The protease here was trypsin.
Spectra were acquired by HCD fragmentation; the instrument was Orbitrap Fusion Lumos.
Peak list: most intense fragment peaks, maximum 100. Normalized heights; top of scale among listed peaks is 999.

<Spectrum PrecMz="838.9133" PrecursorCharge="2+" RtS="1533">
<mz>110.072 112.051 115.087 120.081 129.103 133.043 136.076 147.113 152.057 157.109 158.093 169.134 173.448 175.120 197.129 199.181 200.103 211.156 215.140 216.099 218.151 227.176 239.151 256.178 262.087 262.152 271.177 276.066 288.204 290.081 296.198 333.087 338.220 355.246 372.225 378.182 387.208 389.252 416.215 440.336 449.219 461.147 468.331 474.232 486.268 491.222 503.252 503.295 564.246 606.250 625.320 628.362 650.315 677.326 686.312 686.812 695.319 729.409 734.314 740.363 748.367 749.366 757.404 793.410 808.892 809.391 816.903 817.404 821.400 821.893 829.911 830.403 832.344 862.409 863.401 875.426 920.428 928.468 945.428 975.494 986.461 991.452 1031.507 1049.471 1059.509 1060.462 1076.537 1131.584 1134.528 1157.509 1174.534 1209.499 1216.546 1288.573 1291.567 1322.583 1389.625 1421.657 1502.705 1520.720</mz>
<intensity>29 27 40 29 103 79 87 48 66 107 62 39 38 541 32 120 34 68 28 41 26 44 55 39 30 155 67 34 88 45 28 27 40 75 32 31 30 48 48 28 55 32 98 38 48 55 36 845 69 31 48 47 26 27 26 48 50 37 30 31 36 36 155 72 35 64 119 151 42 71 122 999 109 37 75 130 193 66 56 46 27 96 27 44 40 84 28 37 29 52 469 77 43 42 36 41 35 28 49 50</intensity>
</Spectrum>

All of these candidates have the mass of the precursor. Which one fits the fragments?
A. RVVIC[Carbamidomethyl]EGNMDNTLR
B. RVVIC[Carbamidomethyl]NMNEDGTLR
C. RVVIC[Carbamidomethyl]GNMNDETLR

(A)
Totals of matched b and y ions: 24 for A, 16 for B and 16 for C.

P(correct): 99%
Peak labels:
- 175.120: y1
- 288.204: y2
- 389.252: y3
- 503.295: y4
- 749.366: y6
- 863.401: y7
- 920.428: y8
- 1049.471: y9
- 1209.499: y10
- 1322.583: y11
- 1421.657: y12
- 1520.720: y13
- 256.178: b2
- 355.246: b3
- 468.331: b4
- 628.362: b5
- 757.404: b6
- 928.468: b8
- 1059.509: b9
- 1174.534: b10
- 1288.573: b11
- 1389.625: b12
- 695.319: b12++
- 1502.705: b13
- 157.109: y1-H2O
- 158.093: y1-NH3
- 271.177: y2-NH3
- 372.225: y3-NH3
- 486.268: y4-NH3
- 239.151: b2-NH3
- 338.220: b3-NH3
- 1157.509: b10-NH3
- 686.312: b12-H2O++
- 440.336: a4
- 729.409: a6
- 829.911: precursor-H2O++
- 830.403: precursor-NH3++
- 197.129: int(TL-H2O)
- 215.140: int(TL)
- 216.099: int(NT)
- 262.087: int(C[Carbamidomethyl]E-CO)
- 290.081: int(C[Carbamidomethyl]E)
- 461.147: int(C[Carbamidomethyl]EGN)
- 133.043: immonium C(cam)